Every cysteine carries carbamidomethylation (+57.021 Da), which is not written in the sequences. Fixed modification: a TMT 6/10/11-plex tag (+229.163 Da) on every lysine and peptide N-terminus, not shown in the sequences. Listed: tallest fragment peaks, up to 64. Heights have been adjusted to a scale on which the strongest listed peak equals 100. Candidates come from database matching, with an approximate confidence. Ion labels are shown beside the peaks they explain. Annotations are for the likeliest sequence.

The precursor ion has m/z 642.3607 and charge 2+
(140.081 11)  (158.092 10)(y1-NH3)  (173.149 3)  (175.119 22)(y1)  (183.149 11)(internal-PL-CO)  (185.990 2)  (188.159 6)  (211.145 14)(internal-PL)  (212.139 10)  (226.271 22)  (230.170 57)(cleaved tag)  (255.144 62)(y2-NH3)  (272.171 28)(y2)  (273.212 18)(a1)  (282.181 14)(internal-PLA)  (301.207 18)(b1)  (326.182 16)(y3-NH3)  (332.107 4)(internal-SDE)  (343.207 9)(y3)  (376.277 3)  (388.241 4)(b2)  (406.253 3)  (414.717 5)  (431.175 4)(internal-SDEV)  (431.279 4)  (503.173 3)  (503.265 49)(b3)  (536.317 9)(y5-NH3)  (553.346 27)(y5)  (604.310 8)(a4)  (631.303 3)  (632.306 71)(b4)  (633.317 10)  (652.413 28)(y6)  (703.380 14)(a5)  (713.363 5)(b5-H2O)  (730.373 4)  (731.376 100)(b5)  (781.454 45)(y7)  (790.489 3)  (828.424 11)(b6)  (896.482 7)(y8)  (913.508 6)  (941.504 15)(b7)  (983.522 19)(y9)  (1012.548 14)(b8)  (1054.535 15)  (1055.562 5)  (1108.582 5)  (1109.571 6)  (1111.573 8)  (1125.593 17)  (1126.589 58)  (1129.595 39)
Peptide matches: {"ASDEVPLAPR": "99%"}
Mods: only the fixed ones | Formula: C53[13C]4H95N14[15N]O18 | Share of listed intensity explained: 74% | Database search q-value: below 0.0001 | Neutral mass: 1282.707 Da

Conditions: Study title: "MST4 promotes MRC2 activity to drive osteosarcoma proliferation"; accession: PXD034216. The sample is from Homo sapiens. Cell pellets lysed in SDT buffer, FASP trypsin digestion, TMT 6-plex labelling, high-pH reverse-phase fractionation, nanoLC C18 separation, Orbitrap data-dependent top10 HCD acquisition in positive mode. Experimental condition: strain: SaOS-2; material: osteosarcoma cells; tmt mix: MST4 overexpression and empty vector control, three replicates each. The digest was prepared with trypsin. Note that the data were acquired on Orbitrap Fusion with HCD fragmentation.